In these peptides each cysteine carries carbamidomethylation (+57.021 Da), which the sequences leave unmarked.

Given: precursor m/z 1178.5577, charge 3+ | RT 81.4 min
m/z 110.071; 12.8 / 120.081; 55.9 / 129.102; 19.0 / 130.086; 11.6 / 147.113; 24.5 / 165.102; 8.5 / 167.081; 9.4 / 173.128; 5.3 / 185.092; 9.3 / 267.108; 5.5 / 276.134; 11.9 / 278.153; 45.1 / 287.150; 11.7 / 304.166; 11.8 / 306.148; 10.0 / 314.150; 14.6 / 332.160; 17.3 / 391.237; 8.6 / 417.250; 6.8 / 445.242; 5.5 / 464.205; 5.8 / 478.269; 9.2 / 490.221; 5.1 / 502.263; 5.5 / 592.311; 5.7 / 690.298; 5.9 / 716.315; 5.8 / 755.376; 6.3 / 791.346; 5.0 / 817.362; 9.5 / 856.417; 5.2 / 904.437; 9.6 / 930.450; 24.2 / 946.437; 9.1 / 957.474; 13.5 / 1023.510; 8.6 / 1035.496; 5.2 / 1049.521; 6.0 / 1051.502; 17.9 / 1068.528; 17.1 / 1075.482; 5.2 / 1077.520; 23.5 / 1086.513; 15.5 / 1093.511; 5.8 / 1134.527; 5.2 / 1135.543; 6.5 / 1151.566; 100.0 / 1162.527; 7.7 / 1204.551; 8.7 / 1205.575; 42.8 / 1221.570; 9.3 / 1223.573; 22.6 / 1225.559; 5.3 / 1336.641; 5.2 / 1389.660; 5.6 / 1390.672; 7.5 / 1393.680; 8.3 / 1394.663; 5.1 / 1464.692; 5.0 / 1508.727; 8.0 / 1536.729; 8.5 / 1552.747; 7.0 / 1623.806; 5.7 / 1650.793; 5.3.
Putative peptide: [+42.0106]-FRCPETLFQPSFIGMESAGIHETTYNSIMK, probability 0.99
Molecular formula: C157H237N39O48S3
Theoretical neutral mass: 3532.6465 Da
Precursor error: +1.3 ppm
Explained intensity: 52%
Neutral mass: 3532.651 Da
Identified fragments:
imm(H) 110.071
imm(F) 120.081
y1-H2O 129.102
y1-NH3 130.086
y1 147.113
int(PS-H2O) 167.081
int(PS) 185.092
int(HE) 267.108
int(FQ) 276.134
y2 278.153
int(PSF-H2O) 314.150
int(PSF) 332.160
y3 391.237
int(PSFI) 445.242
y4 478.269
int(PSFIG) 502.263
y5 592.311
y6 755.376
y7 856.417
b7 946.437
y8 957.474
y9 1086.513
b8 1093.511
b9-NH3 1204.551
y10-H2O 1205.575
b9 1221.570
y10 1223.573
y11 1336.641
y12 1393.680

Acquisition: The sample analysed here came from Homo sapiens. Sample details: clinical group: histologically normal; time: adult; material: rectum; extract: basic reversed-phase peptide fractionation; method: basic reversed-phase fractionation, LTQ Orbitrap Elite; fraction: 04. Enzyme used for proteolysis: trypsin. Peptide fragmentation: HCD.